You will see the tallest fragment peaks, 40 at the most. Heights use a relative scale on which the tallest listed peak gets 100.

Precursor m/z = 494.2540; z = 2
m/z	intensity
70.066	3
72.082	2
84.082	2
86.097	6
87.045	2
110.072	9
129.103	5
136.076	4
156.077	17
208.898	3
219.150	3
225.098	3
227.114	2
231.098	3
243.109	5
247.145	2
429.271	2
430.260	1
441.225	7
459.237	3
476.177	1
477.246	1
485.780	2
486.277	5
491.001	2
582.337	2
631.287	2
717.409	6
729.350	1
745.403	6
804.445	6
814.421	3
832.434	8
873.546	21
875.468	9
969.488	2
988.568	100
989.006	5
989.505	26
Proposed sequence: SRLPAGYSH - 95%
Modifications: none
Formula: C43H66N14O13
Theoretical neutral mass: 986.4934 Da
Mass error: +0.1 ppm
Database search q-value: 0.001
Protein match: AT-rich interactive domain-containing protein 5B (ARID5B, Q14865)
Residues: 1093-1101
Species: Homo sapiens
Observed mass: 986.493 Da
Order not shown by the fragments: S1-L3, P4-G6
Peak identities:
- 156.077: y1
- 243.109: y2
- 631.287: y6
- 582.337: b6
- 745.403: b7
- 832.434: b8
- 225.098: y2-H2O
- 227.114: b2-NH3
- 814.421: b8-H2O
- 717.409: a7
- 70.066: imm P
- 86.097: imm L/I
- 110.072: imm H
- 136.076: imm Y

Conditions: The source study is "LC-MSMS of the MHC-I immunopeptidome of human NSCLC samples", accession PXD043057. The sample was taken from Homo sapiens. Sample conditions: material: lung tumor tissue; clinical group: non-small cell lung carcinoma; extract: MHC class I immunoprecipitation (W6/32), eluted peptides. Enzyme: none (no digestion step). Spectra from orbitrap.